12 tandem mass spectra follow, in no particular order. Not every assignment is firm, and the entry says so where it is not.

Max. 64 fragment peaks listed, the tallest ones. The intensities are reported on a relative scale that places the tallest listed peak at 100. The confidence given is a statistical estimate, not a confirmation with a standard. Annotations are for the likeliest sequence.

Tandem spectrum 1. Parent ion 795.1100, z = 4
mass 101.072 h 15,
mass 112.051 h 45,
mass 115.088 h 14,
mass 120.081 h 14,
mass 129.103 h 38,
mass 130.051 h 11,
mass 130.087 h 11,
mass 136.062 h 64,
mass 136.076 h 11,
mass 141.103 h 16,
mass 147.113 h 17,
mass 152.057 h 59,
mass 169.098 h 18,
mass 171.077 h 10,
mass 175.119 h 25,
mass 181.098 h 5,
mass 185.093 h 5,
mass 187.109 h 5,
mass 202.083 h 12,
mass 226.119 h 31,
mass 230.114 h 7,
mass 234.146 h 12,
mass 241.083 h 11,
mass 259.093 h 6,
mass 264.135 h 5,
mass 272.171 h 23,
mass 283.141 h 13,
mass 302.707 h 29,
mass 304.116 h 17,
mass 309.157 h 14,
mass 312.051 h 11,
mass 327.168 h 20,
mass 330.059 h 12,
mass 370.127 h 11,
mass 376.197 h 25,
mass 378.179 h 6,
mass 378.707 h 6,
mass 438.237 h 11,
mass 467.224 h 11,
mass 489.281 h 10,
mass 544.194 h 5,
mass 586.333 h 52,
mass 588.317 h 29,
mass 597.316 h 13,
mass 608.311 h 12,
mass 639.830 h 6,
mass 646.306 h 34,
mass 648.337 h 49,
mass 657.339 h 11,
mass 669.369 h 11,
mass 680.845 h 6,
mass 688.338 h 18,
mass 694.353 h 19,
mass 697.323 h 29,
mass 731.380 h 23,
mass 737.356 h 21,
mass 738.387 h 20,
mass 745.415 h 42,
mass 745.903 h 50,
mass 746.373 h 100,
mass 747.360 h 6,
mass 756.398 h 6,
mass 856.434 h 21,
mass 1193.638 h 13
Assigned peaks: 175.119 (y1 +R) | 376.197 (y4 +GSG) | 489.281 (y5 +I) | 586.333 (y6 +P) | 646.306 (y13^2) | 202.083 (b2 +SN) | 669.369 (y7-98) | 756.398 (y8-98) | 378.707 (y8-98^2) | 1193.638 (y13-98) | 597.316 (y13-98^2) | 544.194 (b6-17) | 101.072 (Q immonium)
Matches:
- SNTNGSSNGAAPANGTPQTSAPPSGVST[Phospho]PIGSGR at M+1 (30%)
- SNTN[Deamidated]GSSNGAAPANGTPQTSAPPSGVS[Phospho]TPIGSGR (10%)
- SNTNGSSN[Deamidated]GAAPANGTPQTSAPPSGVS[Phospho]TPIGSGR (5%)
- SNTNGSSNGAAPAN[Deamidated]GTPQTSAPPSGVS[Phospho]TPIGSGR (5%)

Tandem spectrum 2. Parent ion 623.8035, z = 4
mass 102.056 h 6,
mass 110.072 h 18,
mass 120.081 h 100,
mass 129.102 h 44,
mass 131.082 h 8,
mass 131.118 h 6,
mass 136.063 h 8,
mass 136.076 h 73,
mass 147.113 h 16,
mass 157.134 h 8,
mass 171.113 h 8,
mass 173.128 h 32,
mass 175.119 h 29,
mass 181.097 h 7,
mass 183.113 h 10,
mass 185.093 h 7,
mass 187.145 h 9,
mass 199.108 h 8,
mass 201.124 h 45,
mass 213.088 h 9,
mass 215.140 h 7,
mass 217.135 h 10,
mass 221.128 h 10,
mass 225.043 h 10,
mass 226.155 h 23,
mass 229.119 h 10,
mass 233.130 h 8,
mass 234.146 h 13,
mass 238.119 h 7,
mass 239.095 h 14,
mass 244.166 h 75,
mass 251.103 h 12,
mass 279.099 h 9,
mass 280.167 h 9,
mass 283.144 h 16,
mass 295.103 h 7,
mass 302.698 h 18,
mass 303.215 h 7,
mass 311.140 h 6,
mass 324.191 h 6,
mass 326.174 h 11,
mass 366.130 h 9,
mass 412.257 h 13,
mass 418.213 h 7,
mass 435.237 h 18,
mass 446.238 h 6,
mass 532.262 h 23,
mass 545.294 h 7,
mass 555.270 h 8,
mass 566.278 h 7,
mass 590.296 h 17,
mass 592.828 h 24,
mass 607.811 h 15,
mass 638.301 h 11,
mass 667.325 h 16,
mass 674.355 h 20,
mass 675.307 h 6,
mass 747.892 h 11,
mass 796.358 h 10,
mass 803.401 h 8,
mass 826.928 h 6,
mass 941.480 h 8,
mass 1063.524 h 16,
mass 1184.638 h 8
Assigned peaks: 147.113 (y1 +K) | 244.166 (y2 +P) | 412.257 (y4 +PA) | 1184.638 (y10) | 592.828 (y10^2) | 674.355 (y11^2 +Y) | 747.892 (y12^2 +F) | 826.928 (y14^2 +GT) | 215.140 (b2 +IT) | 129.102 (y1-18) | 226.155 (y2-18) | 187.145 (a2) | 102.056 (E immonium) | 120.081 (F immonium) | 136.076 (Y immonium)
Matches:
- ITT[Phospho]PTSSAGTFYFEDRPKPAPK at M+1 (45%)
- ITTPTS[Phospho]SAGTFYFEDRPKPAPK at M+1 (15%)
- ITTPTSS[Phospho]AGTFYFEDRPKPAPK at M+1 (10%)
- ITTPT[Phospho]SSAGTFYFEDRPKPAPK at M+1 (10%)
The doubt is over which residue is modified.

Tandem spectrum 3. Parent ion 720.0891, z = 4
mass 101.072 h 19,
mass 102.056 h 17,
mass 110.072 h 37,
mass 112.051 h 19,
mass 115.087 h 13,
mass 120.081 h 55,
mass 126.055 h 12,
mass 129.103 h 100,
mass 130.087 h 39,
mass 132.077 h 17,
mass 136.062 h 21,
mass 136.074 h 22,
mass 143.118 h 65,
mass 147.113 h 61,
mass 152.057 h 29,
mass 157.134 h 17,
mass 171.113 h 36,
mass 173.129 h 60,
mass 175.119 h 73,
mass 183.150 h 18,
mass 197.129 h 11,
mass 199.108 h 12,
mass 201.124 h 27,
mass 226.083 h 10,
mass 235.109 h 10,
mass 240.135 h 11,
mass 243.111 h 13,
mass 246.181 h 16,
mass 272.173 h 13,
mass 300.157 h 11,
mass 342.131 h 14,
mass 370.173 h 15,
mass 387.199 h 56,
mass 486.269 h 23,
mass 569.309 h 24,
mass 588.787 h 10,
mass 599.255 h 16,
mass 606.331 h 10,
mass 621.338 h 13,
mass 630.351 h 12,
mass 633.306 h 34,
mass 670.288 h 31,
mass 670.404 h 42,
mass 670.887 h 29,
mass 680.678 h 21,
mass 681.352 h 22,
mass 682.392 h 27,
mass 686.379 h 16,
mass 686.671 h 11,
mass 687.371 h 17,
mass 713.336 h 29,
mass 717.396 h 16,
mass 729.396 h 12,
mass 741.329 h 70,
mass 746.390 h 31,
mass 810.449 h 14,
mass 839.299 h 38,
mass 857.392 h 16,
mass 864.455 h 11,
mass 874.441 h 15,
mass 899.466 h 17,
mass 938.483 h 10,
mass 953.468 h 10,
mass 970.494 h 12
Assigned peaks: 175.119 (y1 +R) | 387.199 (y3 +PD) | 486.269 (y4 +V) | 633.306 (y5 +M[Oxidation]) | 746.390 (y6 +I) | 874.441 (y7 +Q) | 970.494 (y17^2) | 839.299 (b9) | 370.173 (y3-17) | 569.309 (y5-64) | 682.392 (y6-64) | 810.449 (y7-64) | 599.255 (b7-98) | 670.288 (b8-98) | 741.329 (b9-98) | 240.135 (internal AAP) | 101.072 (Q immonium) | 102.056 (E immonium)
Matches:
- DSGRGGS[Phospho]AAPPPLKEGEDSLQIM[Oxidation]VPDR at M+2 (45%)
- DS[Phospho]GRGGSAAPPPLKEGEDSLQIM[Oxidation]VPDR at M+2 (45%)
The doubt is over which residue is modified.

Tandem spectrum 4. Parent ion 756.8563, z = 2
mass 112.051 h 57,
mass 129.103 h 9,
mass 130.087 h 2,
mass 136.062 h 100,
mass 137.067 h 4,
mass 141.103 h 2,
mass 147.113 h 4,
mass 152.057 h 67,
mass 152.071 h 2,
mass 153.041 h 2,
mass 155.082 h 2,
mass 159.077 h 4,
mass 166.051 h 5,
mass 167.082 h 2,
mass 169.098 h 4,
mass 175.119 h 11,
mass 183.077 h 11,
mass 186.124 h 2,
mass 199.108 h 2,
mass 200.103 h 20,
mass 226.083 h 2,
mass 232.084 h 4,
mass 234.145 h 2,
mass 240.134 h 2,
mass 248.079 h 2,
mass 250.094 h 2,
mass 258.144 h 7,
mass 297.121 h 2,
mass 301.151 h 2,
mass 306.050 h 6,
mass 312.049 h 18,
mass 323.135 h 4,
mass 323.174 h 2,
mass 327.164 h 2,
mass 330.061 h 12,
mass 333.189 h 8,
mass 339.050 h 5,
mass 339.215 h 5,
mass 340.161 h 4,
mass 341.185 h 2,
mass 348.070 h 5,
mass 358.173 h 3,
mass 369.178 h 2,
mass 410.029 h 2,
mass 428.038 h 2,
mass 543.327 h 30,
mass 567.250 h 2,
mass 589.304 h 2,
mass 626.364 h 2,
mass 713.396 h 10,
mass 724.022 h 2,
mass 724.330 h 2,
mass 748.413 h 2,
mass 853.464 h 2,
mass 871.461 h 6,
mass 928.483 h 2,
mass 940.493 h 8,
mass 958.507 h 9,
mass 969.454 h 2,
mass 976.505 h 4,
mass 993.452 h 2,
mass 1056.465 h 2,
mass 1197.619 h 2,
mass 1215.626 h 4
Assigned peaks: 175.119 (y1 +R) | 333.189 (y3 +GT) | 543.327 (y5 +PI) | 1056.465 (y10) | 200.103 (b2 +AQ) | 301.151 (b3 +T) | 358.173 (b4 +G) | 626.364 (y6-98) | 713.396 (y7-98) | 871.461 (y9-98) | 1215.626 (y13-98) | 183.077 (b2-17) | 340.161 (b4-18) | 240.134 (internal TGV-18) | 258.144 (internal TGV)
Matches:
- AQTGVSGTST[Phospho]PIGTR (95%)
Calculated monoisotopic mass: 1511.6981 Da
Precursor mass error: -0.0 ppm
Intensity explained: 24%

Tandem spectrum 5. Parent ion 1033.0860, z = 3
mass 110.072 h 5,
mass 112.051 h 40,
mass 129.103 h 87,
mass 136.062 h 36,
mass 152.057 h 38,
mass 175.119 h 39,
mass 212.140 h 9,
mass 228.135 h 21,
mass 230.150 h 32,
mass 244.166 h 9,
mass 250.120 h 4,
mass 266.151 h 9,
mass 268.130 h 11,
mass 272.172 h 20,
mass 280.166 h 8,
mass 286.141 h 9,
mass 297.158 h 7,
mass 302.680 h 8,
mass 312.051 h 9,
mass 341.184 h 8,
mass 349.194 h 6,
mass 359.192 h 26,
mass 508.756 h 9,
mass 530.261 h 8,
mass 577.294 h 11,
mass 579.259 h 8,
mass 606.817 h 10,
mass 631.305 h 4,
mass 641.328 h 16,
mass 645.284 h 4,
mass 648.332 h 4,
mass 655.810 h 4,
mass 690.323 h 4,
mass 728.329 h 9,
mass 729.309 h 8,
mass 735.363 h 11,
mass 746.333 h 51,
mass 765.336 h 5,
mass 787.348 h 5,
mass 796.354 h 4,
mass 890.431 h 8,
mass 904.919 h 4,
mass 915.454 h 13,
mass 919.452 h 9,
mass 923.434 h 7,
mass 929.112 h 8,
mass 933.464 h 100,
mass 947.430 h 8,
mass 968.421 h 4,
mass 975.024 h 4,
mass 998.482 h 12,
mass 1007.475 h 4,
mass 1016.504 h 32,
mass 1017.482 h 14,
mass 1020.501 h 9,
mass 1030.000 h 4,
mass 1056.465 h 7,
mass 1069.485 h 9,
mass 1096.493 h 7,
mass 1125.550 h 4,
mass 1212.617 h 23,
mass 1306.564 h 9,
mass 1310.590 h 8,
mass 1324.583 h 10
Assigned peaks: 175.119 (y1 +R) | 577.294 (y5) | 648.332 (y6 +A) | 735.363 (y7 +S) | 933.464 (y9 +PT) | 1310.590 (y12 +PVT[Phospho]) | 655.810 (y12^2) | 230.150 (b2 +TK) | 359.192 (b3 +E) | 530.261 (b5 +GN) | 631.305 (b6 +T) | 746.333 (b7 +D) | 915.454 (y9-18) | 1016.504 (y10-98) | 508.756 (y10-98^2) | 1212.617 (y12-98) | 606.817 (y12-98^2) | 212.140 (b2-18) | 341.184 (b3-18) | 729.309 (b7-17) | 1324.583 (b13-98) | 268.130 (internal PTS-18) | 286.141 (internal PTS) | 110.072 (H immonium)
Matches:
- TKEGNTDPSSTS[Phospho]HPTS[Phospho]PVT[Phospho]PTSASSLDR (35%)
- TKEGNTDPSSTSHPT[Phospho]S[Phospho]PVT[Phospho]PTSASSLDR (20%)
- TKEGNTDPS[Phospho]STSHPTS[Phospho]PVT[Phospho]PTSASSLDR (15%)
- TKEGNTDPSS[Phospho]TSHPTS[Phospho]PVT[Phospho]PTSASSLDR (10%)
The doubt is over which residue is modified.

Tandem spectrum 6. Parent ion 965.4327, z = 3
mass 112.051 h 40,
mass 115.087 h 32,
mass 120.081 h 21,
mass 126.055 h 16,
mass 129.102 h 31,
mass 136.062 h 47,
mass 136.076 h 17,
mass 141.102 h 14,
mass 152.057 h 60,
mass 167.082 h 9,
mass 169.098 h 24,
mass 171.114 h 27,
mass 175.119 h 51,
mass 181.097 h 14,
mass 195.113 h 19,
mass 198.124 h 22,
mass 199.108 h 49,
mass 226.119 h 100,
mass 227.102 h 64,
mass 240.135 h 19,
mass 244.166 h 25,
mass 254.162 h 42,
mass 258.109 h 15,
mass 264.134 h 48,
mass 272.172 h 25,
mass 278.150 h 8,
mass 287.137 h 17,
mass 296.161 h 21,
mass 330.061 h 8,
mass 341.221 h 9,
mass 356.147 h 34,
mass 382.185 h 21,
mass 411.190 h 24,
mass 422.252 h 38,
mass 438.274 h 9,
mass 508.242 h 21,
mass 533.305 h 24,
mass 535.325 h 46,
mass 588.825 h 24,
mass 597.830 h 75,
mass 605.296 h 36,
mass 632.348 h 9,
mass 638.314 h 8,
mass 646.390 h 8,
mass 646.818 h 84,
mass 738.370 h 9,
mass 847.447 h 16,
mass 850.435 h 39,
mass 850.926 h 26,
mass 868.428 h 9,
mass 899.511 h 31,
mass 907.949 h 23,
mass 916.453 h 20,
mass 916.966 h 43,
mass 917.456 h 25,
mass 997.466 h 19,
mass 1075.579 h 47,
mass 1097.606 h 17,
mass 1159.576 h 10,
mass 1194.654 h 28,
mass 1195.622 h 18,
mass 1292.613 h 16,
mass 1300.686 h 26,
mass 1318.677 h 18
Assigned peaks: 175.119 (y1 +R) | 533.305 (y5) | 646.390 (y6 +I) | 997.466 (y9 +PSS[Phospho]) | 1292.613 (y12 +PPT) | 646.818 (y12^2) | 1097.606 (y11-98) | 1194.654 (y12-98) | 597.830 (y12-98^2) | 258.109 (b3-18) | 738.370 (b8-98) | 278.150 (internal PPT-18) | 296.161 (internal PPT) | 356.147 (internal PEE) | 411.190 (internal PPTD) | 508.242 (internal PPPTD) | 605.296 (internal PPPPTD)
Matches:
- SSTAKS[Phospho]PPPPTDPEEPPTPSS[Phospho]IGTSIR at M+1 (40%)
- SSTAKS[Phospho]PPPPTDPEEPPTPS[Phospho]SIGTSIR at M+1 (25%)
- S[Phospho]STAKSPPPPTDPEEPPTPSS[Phospho]IGTSIR at M+1 (5%)
The doubt is over which residue is modified.

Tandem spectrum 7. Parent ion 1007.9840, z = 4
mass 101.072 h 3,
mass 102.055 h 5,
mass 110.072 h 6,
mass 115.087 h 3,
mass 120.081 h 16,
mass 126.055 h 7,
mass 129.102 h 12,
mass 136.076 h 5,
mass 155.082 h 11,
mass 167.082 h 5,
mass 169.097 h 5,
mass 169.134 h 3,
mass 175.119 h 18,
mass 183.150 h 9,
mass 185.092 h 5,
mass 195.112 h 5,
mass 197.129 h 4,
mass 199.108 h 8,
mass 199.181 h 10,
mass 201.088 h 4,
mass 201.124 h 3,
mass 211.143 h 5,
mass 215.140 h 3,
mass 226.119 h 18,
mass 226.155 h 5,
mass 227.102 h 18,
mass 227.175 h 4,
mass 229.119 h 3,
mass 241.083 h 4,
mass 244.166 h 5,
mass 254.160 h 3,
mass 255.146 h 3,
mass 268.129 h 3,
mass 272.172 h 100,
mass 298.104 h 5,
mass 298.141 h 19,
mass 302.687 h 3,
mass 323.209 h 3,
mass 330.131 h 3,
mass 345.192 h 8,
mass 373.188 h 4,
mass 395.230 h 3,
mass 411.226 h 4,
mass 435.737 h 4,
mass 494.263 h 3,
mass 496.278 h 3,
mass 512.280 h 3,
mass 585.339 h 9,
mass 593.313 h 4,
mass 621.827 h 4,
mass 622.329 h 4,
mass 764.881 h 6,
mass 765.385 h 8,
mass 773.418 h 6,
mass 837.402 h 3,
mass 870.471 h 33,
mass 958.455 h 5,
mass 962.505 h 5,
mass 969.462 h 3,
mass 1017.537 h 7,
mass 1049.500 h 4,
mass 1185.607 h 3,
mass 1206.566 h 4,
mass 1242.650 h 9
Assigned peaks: 175.119 (y1 +R) | 585.339 (y5) | 773.418 (y7 +ST) | 870.471 (y8 +P) | 435.737 (y8^2) | 1017.537 (y9 +F) | 1242.650 (y12 +PGA) | 621.827 (y12^2) | 102.055 (a1) | 215.140 (a2) | 226.119 (internal APG) | 298.141 (internal PEA) | 373.188 (internal PGAF) | 411.226 (internal LPEA) | 120.081 (F immonium) | 622.329 (y12^2+i)
Matches:
- EIKEDKTSEPESEPS[Phospho]PLPEAITPEAPGAFPSTPAIER at M+2 (25%)
- EIKEDKTSEPESEPSPLPEAIT[Phospho]PEAPGAFPSTPAIER at M+2 (20%)
- EIKEDKTSEPES[Phospho]EPSPLPEAITPEAPGAFPSTPAIER at M+2 (5%)
The doubt is over which residue is modified.

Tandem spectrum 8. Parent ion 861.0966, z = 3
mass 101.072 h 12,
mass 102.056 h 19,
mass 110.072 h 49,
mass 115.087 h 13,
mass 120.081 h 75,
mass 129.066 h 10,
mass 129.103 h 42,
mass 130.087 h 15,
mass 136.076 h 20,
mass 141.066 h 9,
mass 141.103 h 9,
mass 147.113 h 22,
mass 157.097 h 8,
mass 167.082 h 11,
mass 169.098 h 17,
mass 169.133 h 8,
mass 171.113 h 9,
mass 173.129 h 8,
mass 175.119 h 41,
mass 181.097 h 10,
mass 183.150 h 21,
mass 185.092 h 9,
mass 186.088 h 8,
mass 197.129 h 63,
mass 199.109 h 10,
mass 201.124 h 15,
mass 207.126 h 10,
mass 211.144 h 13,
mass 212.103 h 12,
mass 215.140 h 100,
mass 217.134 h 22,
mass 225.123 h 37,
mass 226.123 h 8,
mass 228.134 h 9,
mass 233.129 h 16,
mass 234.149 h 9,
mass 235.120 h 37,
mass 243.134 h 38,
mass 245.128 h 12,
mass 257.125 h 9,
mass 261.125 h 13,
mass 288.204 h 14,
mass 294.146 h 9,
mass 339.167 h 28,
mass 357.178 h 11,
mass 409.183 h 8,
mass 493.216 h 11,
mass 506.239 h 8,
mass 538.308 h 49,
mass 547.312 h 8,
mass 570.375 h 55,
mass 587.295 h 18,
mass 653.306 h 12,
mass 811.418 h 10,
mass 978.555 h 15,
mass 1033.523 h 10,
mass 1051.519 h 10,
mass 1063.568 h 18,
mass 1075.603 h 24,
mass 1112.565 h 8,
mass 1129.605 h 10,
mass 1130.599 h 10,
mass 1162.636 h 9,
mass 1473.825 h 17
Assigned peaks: 175.119 (y1 +R) | 288.204 (y2 +L) | 570.375 (y5 +PGK) | 587.295 (y10^2) | 243.134 (b2 +EL) | 357.178 (b3 +N) | 978.555 (y9-98) | 1075.603 (y10-98) | 538.308 (y10-98^2) | 1162.636 (y11-98) | 1473.825 (y14-98) | 1063.568 (y20-98^2) | 225.123 (b2-18) | 339.167 (b3-18) | 102.056 (a1) | 215.140 (a2) | 157.097 (internal SP-28) | 167.082 (internal SP-18) | 171.113 (internal PT-28) | 173.129 (internal LS-28) | 181.097 (internal PT-18) | 185.092 (internal SP) | 199.109 (internal PT) | 201.124 (internal LS) | 207.126 (internal PH-28) | 212.103 (internal NP) | 217.134 (internal PF-28) | 228.134 (internal LN) | 235.120 (internal PH) | 245.128 (internal PF) | 409.183 (internal SSPH) | 653.306 (internal PFSSPH) | 101.072 (Q immonium) | 110.072 (H immonium) | 120.081 (F immonium)
Matches:
- ELNPFSSPHPTLSPPNQS[Phospho]PGKLR at M+1 (90%)
Calculated monoisotopic mass: 2579.2534 Da
Intensity explained: 66%

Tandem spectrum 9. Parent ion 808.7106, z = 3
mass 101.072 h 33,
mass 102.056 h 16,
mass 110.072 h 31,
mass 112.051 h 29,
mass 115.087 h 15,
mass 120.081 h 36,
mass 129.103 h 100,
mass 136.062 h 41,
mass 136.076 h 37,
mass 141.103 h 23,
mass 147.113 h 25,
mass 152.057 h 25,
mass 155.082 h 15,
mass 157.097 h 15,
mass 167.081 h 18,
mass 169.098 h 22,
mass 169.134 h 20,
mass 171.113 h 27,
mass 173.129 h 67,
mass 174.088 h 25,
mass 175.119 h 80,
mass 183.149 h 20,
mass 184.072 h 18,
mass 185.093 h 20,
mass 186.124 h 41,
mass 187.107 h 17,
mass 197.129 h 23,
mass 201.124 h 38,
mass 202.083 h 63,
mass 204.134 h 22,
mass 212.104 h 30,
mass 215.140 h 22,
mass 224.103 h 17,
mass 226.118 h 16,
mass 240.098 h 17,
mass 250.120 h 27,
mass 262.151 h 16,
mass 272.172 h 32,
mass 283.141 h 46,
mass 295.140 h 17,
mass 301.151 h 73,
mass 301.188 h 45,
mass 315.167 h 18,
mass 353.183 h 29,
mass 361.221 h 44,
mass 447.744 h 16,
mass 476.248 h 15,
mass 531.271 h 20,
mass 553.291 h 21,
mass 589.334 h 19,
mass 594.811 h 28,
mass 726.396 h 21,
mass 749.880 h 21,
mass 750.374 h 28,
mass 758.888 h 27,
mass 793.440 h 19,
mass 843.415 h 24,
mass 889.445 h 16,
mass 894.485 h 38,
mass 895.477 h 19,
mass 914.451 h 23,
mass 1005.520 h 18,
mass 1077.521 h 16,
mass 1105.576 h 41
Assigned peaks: 175.119 (y1 +R) | 262.151 (y2 +S) | 361.221 (y3 +V) | 476.248 (y4 +D) | 589.334 (y5 +L) | 726.396 (y6 +H) | 894.485 (y8 +PA) | 447.744 (y8^2) | 1105.576 (y10 +PN) | 553.291 (y10^2) | 202.083 (b2 +NS) | 301.151 (b3 +V) | 594.811 (y11-98^2) | 184.072 (b2-18) | 283.141 (b3-18) | 174.088 (a2) | 315.167 (internal LSN) | 110.072 (H immonium) | 136.076 (Y immonium)
Matches:
- NSVLSNYSSPST[Phospho]PNPAHLDVSR at M+2 (70%)
- NSVLSNYSS[Phospho]PSTPNPAHLDVSR at M+2 (15%)
The doubt is over which residue is modified.

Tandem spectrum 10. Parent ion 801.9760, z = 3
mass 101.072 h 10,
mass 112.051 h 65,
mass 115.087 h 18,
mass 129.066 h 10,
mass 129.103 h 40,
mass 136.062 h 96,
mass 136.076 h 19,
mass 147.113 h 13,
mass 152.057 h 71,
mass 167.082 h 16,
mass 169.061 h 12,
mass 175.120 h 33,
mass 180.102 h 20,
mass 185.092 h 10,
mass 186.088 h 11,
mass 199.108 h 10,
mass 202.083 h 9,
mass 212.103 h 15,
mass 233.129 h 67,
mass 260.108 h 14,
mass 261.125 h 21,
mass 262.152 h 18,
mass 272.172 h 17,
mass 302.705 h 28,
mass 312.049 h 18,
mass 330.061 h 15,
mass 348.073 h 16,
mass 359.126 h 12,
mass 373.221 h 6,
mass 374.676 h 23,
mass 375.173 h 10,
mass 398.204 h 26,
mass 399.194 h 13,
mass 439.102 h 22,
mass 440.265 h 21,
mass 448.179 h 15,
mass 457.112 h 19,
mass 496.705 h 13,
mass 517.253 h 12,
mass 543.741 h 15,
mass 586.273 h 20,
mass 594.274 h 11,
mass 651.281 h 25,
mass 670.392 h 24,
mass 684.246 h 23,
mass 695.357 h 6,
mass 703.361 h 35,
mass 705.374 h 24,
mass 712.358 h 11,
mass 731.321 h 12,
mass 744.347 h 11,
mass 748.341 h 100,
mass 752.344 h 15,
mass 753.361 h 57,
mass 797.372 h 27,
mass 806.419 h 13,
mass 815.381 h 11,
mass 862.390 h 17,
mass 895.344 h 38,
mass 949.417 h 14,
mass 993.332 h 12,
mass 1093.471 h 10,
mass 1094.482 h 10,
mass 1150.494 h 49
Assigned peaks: 175.120 (y1 +R) | 262.152 (y2 +S) | 594.274 (y5 +SMN) | 651.281 (y6 +G) | 748.341 (y7 +P) | 374.676 (y7^2) | 862.390 (y8 +N) | 949.417 (y9 +S) | 1093.471 (y11 +GS) | 1150.494 (y12 +G) | 993.332 (b8) | 684.246 (b12^2) | 731.321 (y7-17) | 517.253 (b5-98) | 895.344 (b8-98) | 448.179 (b8-98^2) | 496.705 (b9-98^2) | 202.083 (internal GGS) | 136.076 (Y immonium) | 1094.482 (y11+i)
Matches:
- GYRS[Phospho]AS[Phospho]PNPYGGSSNPGSMNSR at M+1 (95%)
Calculated monoisotopic mass: 2401.9148 Da
Intensity explained: 31%

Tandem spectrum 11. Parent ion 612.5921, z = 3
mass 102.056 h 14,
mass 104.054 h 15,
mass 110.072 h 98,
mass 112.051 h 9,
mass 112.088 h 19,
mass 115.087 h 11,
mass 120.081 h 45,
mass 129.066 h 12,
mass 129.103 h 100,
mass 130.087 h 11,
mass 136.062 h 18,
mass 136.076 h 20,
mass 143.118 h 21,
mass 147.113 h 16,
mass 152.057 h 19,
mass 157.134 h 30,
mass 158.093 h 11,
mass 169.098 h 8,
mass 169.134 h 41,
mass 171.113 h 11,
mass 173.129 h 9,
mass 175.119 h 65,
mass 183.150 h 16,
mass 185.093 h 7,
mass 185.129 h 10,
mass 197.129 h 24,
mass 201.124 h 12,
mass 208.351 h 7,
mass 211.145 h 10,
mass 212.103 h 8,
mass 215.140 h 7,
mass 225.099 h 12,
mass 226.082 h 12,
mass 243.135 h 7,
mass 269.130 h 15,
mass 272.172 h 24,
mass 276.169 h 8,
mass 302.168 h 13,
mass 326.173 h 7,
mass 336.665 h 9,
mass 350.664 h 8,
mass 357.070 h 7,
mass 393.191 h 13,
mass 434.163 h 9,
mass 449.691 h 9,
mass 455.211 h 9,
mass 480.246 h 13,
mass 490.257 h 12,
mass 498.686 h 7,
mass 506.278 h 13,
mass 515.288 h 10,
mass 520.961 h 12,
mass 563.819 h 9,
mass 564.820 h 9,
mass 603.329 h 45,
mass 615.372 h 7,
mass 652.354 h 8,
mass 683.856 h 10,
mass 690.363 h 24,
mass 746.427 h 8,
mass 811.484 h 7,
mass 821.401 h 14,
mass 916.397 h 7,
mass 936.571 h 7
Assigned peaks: 175.119 (y1 +R) | 393.191 (y3 +MS) | 506.278 (y4 +L) | 603.329 (y5 +P) | 302.168 (y5^2) | 690.363 (y6 +S) | 821.401 (y7 +M) | 225.099 (b2 +HS) | 158.093 (y1-17) | 269.130 (b5-98^2) | 350.664 (b6-98^2) | 434.163 (b7-18^2) | 916.397 (b8-98) | 498.686 (b8-18^2) | 102.056 (E immonium) | 104.054 (M immonium) | 110.072 (H immonium) | 112.088 (R-17 immonium) | 136.076 (Y immonium)
Matches:
- HSRSS[Phospho]YSEMSPLMSR at M+1 (50%)
- HSRS[Phospho]SYSEMSPLMSR at M+1 (40%)
- HS[Phospho]RSSYSEMSPLMSR at M+1 (5%)
The doubt is over which residue is modified.

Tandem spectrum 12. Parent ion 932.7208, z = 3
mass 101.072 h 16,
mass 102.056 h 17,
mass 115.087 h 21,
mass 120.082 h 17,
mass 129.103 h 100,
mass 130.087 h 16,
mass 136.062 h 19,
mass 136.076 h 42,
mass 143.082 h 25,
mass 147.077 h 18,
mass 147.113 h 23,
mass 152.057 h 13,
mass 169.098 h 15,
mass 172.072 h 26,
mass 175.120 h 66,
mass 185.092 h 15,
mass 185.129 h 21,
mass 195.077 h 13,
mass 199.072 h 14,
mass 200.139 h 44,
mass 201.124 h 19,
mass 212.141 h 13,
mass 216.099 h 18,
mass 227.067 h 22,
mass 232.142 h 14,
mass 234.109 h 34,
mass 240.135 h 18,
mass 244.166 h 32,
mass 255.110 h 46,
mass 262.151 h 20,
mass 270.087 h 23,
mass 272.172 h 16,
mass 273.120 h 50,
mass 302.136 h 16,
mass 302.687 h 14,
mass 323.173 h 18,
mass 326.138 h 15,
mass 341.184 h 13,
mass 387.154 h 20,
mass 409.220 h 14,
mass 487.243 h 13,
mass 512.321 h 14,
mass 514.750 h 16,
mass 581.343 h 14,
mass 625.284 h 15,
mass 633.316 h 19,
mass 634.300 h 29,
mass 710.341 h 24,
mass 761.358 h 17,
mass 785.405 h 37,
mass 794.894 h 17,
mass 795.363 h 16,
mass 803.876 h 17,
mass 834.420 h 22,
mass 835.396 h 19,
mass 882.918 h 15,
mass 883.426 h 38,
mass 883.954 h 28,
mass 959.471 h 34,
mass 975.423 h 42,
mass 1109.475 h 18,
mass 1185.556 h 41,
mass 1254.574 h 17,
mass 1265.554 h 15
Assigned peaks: 175.120 (y1 +R) | 262.151 (y2 +S) | 409.220 (y3 +F) | 633.316 (y5 +SH) | 959.471 (y8 +PTQ) | 172.072 (b2 +GN) | 273.120 (b3 +T) | 514.750 (y9-98^2) | 255.110 (b3-18) | 101.072 (Q immonium) | 120.082 (F immonium)
Matches:
- GNTLAS[Phospho]IAS[Phospho]VPSNNPSS[Phospho]PTQSHFSR (25%)
- GNTLAS[Phospho]IASVPSNNPS[Phospho]S[Phospho]PTQSHFSR (25%)
- GNTLASIAS[Phospho]VPSNNPS[Phospho]S[Phospho]PTQSHFSR (10%)
- GNTLAS[Phospho]IASVPS[Phospho]NNPSS[Phospho]PTQSHFSR (10%)
The doubt is over which residue is modified.

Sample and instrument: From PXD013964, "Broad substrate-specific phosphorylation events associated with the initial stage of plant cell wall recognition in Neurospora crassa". Sample species: Neurospora crassa. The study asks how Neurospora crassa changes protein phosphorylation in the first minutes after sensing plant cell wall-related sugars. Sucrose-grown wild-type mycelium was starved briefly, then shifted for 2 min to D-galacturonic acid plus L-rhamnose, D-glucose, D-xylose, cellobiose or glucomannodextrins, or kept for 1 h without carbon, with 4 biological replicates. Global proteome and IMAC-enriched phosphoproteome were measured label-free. Mycelia lysed, reduced, alkylated, trypsin digested, C18 desalted; 200 µg peptides enriched for phosphopeptides by Fe3+-NTA IMAC; label-free LC-MS/MS on Q Exactive (HF) for global and phospho-proteome. Digestion enzyme: trypsin.